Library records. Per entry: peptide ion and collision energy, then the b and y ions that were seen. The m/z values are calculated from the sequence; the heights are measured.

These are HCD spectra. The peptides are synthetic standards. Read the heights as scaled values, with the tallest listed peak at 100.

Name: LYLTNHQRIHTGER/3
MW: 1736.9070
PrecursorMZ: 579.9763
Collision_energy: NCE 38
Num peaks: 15
175.119 37 y1
181.095 4 y3(2+)
277.155 33 b2
304.162 16 y2
361.183 6 y3
434.741 5 y7(2+)
462.231 12 y4
498.770 15 y8(2+)
567.300 20 y9(2+)
599.290 14 y5
624.321 28 y10(2+)
674.845 74 y11(2+)
712.374 9 y6
731.387 100 y12(2+)
812.919 36 y13(2+)

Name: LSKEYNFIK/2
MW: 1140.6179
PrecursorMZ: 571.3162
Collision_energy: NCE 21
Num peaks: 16
147.113 21 y1
201.123 12 b2
260.197 4 y2
329.218 10 b3
441.721 6 b7(2+)
458.261 14 b4
471.258 100 y7(2+)
514.774 70 y8(2+)
521.308 7 y4
621.324 2 b5
684.372 22 y5
813.414 51 y6
882.436 16 b7
941.509 25 y7
995.520 26 b8
1028.541 9 y8

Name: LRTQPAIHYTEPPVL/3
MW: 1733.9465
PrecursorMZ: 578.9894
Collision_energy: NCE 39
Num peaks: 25
132.102 41 y1
231.170 2 y2
250.153 2 b4(2+)
270.192 4 b2
298.679 4 b5(2+)
328.223 4 y3
334.198 6 b6(2+)
371.240 3 b3
390.740 4 b7(2+)
425.276 8 y4
459.269 100 b8(2+)
499.299 18 b4
540.801 36 b9(2+)
570.308 2 y10(2+)
591.325 38 b10(2+)
596.352 1 b5
655.846 58 b11(2+)
667.389 19 b6
682.864 4 y12(2+)
704.373 19 b12(2+)
780.473 75 b7
917.532 29 b8
1080.595 8 b9
1181.643 2 b10
1310.685 8 b11

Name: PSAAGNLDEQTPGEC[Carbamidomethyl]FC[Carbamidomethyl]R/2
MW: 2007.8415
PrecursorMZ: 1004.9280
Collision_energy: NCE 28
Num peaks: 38
175.119 5 y1
185.092 4 b2
256.129 15 b3
327.166 15 b4
335.150 6 y2
384.188 3 b5
482.218 8 y3
498.231 9 b6
611.315 12 b7
642.249 15 y4
642.261 15 y10(2+)
726.342 17 b8
771.291 2 y5
813.338 1 y13(2+)
828.313 6 y6
841.849 1 y14(2+)
855.384 6 b9
877.367 2 y15(2+)
912.886 4 y16(2+)
925.365 100 y7
956.402 2 y17(2+)
983.443 9 b10
1026.413 28 y8
1084.491 13 b11
1154.472 14 y9
1238.565 1 b13
1283.514 19 y10
1367.607 2 b14
1398.541 26 y11
1511.625 10 y12
1527.638 1 b15
1625.668 5 y13
1674.706 1 b16
1682.690 11 y14
1753.727 4 y15
1824.764 1 y16
1834.737 1 b17
1911.796 1 y17

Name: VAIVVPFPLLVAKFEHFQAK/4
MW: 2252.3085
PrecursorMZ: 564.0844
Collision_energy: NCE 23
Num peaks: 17
171.113 36 b2
284.197 23 b3
383.265 18 b4
482.334 17 b5
509.961 23 y13(3+)
579.386 5 b6
591.335 90 y15(3+)
624.357 67 y16(3+)
657.380 5 y17(3+)
659.369 11 y11(2+)
695.075 16 y18(3+)
715.911 6 y12(2+)
726.455 5 b7
764.438 39 y13(2+)
886.498 100 y15(2+)
936.033 19 y16(2+)
985.567 5 y17(2+)

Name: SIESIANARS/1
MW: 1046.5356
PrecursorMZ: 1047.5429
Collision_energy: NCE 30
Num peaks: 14
201.123 12 b2
262.151 7 y2
330.166 14 b3
333.188 8 y3
417.198 25 b4
447.231 9 y4
518.268 10 y5
530.282 6 b5
601.319 6 b6
631.352 7 y6
718.384 69 y7
786.399 13 b8
942.500 42 b9
960.511 100 y9

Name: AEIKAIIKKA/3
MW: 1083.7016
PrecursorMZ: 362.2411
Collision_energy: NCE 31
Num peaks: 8
201.087 55 b2
218.150 100 y2
346.245 55 y3
386.276 35 y7(2+)
459.329 20 y4
498.334 24 b9(2+)
513.303 24 b5
643.450 42 y6

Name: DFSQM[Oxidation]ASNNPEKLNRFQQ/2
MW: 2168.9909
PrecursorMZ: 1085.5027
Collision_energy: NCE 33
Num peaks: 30
147.076 7 y1
263.103 45 b2
275.135 6 y2
350.135 17 b3
422.203 4 y3
478.193 15 b4
578.305 22 y4
580.315 5 y9(2+)
625.229 20 b5
637.336 4 y10(2+)
692.347 59 y5
694.357 5 y11(2+)
696.266 10 b6
737.873 13 y12(2+)
773.392 17 y13(2+)
783.298 4 b7
805.432 60 y6
846.910 12 y14(2+)
874.905 5 b15(2+)
910.939 7 y15(2+)
933.526 37 y7
954.455 14 y16(2+)
1012.468 5 b17(2+)
1027.989 10 y17(2+)
1062.569 9 y8
1159.622 100 y9
1273.665 23 y10
1387.708 14 y11
1474.740 15 y12
1545.777 6 y13

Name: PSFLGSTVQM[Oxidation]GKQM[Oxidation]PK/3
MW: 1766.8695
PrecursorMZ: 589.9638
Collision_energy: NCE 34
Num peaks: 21
147.113 39 y1
185.092 72 b2
244.166 66 y2
332.160 43 b3
391.201 12 y3
445.245 7 b4
490.239 8 y8(2+)
519.260 8 y4
539.773 5 y9(2+)
589.298 7 b6
590.297 100 y10(2+)
625.316 7 b12(2+)
633.813 7 y11(2+)
662.323 43 y12(2+)
690.346 6 b7
704.376 25 y6
718.865 21 y13(2+)
792.400 13 y14(2+)
835.916 12 y15(2+)
851.411 13 y7
979.470 13 y8

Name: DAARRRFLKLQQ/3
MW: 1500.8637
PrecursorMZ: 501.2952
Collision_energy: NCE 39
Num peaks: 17
147.076 100 y1
187.071 6 b2
258.108 21 b3
275.135 4 y2
285.659 1 b5(2+)
363.710 5 b6(2+)
414.210 4 b4
437.244 8 b7(2+)
493.786 35 b8(2+)
516.314 1 y4
544.838 2 y8(2+)
557.833 35 b9(2+)
570.311 4 b5
614.375 30 b10(2+)
622.889 14 y9(2+)
658.407 3 y10(2+)
678.405 20 b11(2+)

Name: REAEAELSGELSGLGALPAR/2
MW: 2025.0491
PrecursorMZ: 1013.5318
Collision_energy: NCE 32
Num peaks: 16
175.119 100 y1
286.151 14 b2
343.209 50 y3
456.293 10 y4
486.231 65 b4
557.268 12 b5
584.352 10 y6
686.310 68 b6
799.394 11 b7
841.489 9 y9
954.573 57 y10
1072.491 47 b10
1227.669 16 y13
1340.753 47 y14
1540.833 14 y16
1683.855 12 b17

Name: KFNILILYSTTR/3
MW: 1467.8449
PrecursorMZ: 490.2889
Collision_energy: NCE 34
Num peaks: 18
175.119 23 y1
232.627 2 y4(2+)
276.167 9 y2
276.171 9 b2
308.694 4 b5(2+)
314.158 4 y5(2+)
365.237 1 b6(2+)
370.701 1 y6(2+)
377.214 22 y3
390.214 6 b3
464.246 95 y4
503.298 39 b4
616.382 49 b5
627.310 100 y5
729.466 40 b6
740.394 36 y6
842.550 10 b7
853.478 11 y7

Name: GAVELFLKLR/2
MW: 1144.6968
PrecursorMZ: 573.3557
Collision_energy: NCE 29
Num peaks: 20
129.066 6 b2
175.119 15 y1
228.134 37 b3
288.203 15 y2
338.729 4 y5(2+)
357.177 34 b4
395.271 18 y6(2+)
416.298 26 y3
459.792 34 y7(2+)
470.261 11 b5
509.326 60 y8(2+)
529.382 40 y4
544.845 9 y9(2+)
617.329 8 b6
676.450 100 y5
730.413 4 b7
789.535 75 y6
918.577 86 y7
971.592 3 b9
1017.646 14 y8